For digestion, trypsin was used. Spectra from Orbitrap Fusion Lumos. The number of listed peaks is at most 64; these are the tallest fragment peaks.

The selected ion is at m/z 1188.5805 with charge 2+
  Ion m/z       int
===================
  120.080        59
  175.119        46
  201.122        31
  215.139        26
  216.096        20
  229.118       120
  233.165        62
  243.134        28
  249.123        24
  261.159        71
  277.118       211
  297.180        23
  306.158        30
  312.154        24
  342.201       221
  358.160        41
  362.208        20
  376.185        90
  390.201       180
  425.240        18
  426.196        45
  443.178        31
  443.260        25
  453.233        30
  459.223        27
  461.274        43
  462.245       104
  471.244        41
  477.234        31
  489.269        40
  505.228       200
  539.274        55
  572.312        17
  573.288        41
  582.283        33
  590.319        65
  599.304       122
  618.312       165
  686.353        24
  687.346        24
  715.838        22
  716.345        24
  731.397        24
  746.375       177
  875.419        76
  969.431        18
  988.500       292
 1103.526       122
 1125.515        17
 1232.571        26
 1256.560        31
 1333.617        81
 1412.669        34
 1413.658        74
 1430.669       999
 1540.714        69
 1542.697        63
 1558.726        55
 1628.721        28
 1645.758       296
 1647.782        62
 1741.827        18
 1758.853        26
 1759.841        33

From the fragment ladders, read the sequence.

The neutral mass is 2375.146 Da for the 2+ precursor at m/z 1188.5805.

y-ion series, C-terminus onward, starting at 19.018 (water plus a proton):
y1 175.119: +156.101 = R
y2 306.158: +131.039 = M
y? 462.245: +156.087 = possibly R, or G + V (order not shown)
y? 599.304: +137.059 = H
y? 746.375: +147.071 = F
y? 875.419: +129.044 = E
y? 988.500: +113.081 = L/I
y? 1103.526: +115.026 = D
y? 1232.571: +129.045 = E
y? 1333.617: +101.046 = T
y? 1430.669: +97.052 = P
y? 1558.726: +128.057 = Q
y? 1645.758: +87.032 = S
y? 1758.853: +113.095 = L/I
Going from the last y ion to the whole peptide (MH+): 617.30 = an unresolved gap

The b-ion series, read from the N-terminus, with a start of 1.007 (one proton):
b2 229.118: +228.111 = possibly D + L/I, or E + V, or M + P (order not shown)
b3 342.201: +113.083 = L/I
b4 489.269: +147.068 = F
b5 618.312: +129.043 = E
b6 731.397: +113.085 = L/I

Combined: <228.111>LFELSQPTEDLEFH<156.087>MR. These steps give only the mass of each gap. Each L may be isoleucine.

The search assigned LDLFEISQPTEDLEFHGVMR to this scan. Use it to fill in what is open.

228.111 Da is LD, whose residues add up to 228.111.
156.087 Da is GV, whose residues add up to 156.090.
The peptide's calculated mass is 2375.147 Da.

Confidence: 0.99
Explained peaks:
1430.669	y12
1645.758	y14
988.500	y8
342.201	b3
277.118	int FE
505.228	int DLFE
390.201	int LFE
746.375	y6
618.312	b5
1103.526	y9
599.304	y5
229.118	b2
462.245	y4
376.185	int DLF
1333.617	y11
875.419	y7
261.159	int LF
1540.714	y13-H2O
590.319	a5
233.165	int LF-CO
120.080	F immonium
1558.726	y13
175.119	y1
461.274	a4
358.160	int EDL
489.269	b4
1412.669	y12-H2O
582.283	y5-NH3
1759.841	b15-H2O
201.122	a2
477.234	int FEIS
443.178	int PTED
306.158	y2
243.134	int EI
1628.721	y14-NH3
1232.571	y10
1758.853	y15
215.139	int EI-CO
716.345	y12 2+ isotope
731.397	b6
249.123	int FE-CO
715.838	y12 2+
216.096	int SQ
1741.827	y15-NH3